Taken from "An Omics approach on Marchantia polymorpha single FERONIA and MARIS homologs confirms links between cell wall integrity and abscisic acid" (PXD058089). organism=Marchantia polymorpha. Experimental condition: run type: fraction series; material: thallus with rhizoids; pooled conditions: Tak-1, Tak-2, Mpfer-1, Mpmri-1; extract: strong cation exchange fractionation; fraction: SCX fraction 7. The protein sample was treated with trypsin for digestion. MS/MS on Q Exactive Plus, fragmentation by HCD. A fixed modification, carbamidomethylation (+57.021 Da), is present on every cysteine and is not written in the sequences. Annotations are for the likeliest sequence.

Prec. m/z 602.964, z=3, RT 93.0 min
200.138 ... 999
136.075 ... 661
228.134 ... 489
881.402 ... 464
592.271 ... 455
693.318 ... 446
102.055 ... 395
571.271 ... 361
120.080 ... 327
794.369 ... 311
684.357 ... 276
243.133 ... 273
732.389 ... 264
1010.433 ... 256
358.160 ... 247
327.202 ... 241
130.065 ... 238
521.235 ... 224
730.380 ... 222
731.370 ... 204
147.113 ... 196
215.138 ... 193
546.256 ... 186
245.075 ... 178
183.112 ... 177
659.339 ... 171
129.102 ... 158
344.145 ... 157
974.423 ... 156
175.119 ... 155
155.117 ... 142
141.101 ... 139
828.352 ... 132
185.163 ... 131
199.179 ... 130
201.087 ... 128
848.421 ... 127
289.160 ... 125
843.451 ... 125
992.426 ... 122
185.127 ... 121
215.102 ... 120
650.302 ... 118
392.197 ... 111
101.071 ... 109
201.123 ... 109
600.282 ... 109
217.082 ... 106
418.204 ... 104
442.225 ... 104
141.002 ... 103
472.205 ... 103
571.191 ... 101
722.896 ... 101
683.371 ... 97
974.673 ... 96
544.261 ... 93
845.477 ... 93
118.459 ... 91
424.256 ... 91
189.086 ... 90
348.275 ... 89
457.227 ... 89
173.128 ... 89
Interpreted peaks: y_1 = 147.113, y_3 = 392.197, y_4 = 521.235, y_5 = 592.271, y_6 = 693.318, y_7 = 794.369, y_8 = 881.402, y_9 = 1010.433, b_2 = 228.134, b_3 = 327.202, b_4 = 442.225, b_5 = 571.271, b_6 = 684.357, y_1-H2O = 129.102, y_9-H2O = 992.426, a_2 = 200.138, internal VDE = 344.145, internal DEL = 358.160, internal LVDE = 457.227, Imm-E = 102.055
Assignment: NLVDELLESTTAENMK (prob. 99%)
Modifications: none; Molecular formula: C75H127N19O30S; Calculated mass: 1805.8717 Da; Intensity explained: 48%; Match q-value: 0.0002; Neutral mass: 1805.870 Da; Order not fixed by the main ion series: N1-L2, N14-M15